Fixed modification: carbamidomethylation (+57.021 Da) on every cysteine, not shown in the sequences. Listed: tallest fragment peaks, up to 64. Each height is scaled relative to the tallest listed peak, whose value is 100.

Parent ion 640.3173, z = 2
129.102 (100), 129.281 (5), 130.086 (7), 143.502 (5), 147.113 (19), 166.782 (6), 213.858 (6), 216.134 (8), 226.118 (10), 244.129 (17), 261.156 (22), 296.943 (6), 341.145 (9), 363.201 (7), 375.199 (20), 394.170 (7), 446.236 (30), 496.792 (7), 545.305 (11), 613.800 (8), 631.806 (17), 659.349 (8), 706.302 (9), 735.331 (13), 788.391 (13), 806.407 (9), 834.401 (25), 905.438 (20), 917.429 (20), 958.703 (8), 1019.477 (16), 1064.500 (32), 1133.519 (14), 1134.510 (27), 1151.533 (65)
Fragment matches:
- 129.10: y1-H2O
- 1151.53: y10
- 1064.50: y9
- 446.24: y4
- 1134.51: y10-NH3
- 834.40: b7
- 261.16: y2
- 375.20: y3
- 905.44: b8
- 917.43: y8
- 147.11: y1
- 631.81: precursor-NH3++
- 244.13: y2-NH3
- 1019.48: b9
- 1133.52: b10
- 788.39: y7
- 735.33: b6
- 545.31: y5
- 806.41: a7
- 659.35: y6
- 216.13: b2
- 363.20: b3
- 130.09: y1-NH3
Likeliest peptide: KSFEENVANNK [99%]
Mods: none | Elemental formula: C54H86N16O20 | Mass error: -0.3 ppm | Explained intensity: 86% | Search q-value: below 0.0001 | Organism: Flavobacterium johnsoniae

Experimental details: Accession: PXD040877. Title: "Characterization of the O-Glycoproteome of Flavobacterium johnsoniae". The sample was sourced from Flavobacterium johnsoniae UW101. Sample conditions: strain: UW101; extract: SDS-PAGE gel bands, trypsin digest. Peptides were produced with trypsin as the protease. Instrument | Orbitrap Fusion Lumos.